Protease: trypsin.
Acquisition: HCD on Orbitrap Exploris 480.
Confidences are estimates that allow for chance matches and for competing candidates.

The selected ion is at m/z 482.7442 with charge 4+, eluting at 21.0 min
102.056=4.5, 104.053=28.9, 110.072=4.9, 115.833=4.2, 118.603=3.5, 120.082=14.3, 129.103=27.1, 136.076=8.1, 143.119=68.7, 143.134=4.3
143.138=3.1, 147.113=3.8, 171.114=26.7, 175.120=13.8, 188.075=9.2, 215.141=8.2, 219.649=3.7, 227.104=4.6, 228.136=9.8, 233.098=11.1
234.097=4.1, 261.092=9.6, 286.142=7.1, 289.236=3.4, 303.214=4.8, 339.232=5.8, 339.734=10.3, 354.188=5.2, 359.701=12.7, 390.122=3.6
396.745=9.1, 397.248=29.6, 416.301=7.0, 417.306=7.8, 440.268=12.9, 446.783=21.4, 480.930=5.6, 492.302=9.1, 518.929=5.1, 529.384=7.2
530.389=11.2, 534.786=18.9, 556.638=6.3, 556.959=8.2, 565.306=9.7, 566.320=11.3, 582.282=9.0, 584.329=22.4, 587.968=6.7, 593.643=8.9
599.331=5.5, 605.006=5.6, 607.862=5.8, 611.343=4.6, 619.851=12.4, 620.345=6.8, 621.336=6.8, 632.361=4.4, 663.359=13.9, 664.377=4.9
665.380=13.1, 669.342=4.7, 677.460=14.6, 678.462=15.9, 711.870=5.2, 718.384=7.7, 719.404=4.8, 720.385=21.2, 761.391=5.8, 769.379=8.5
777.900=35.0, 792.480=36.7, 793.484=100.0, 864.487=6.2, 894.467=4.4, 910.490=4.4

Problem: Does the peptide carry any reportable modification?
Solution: Modifications to report: none.

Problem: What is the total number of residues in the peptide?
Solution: 17 residues in total.

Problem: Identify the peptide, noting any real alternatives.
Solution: MEIDNSAVGRHPEFGIR (prob. 99%)

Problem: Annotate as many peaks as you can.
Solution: 102.06 [Imm-E] | 104.05 [Imm-M] | 110.07 [Imm-H] | 120.08 [Imm-F] | 175.12 [y1] | 228.14 [internal AVG] | 233.10 [a2] | 261.09 [b2] | 359.70 [y6^2] | 492.30 [y4] | 518.93 [y14^3] | 534.79 [y9^2] | 556.64 [y15^3] | 584.33 [y10^2] | 611.34 [y11-17^2] | 619.85 [y11^2] | 621.34 [y5] | 663.36 [y12^2] | 711.87 [y13-17^2] | 718.38 [y6] | 720.39 [y13^2] | 769.38 [y14-17^2] | 777.90 [y14^2]

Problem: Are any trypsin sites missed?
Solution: The sequence shows 1: after R10.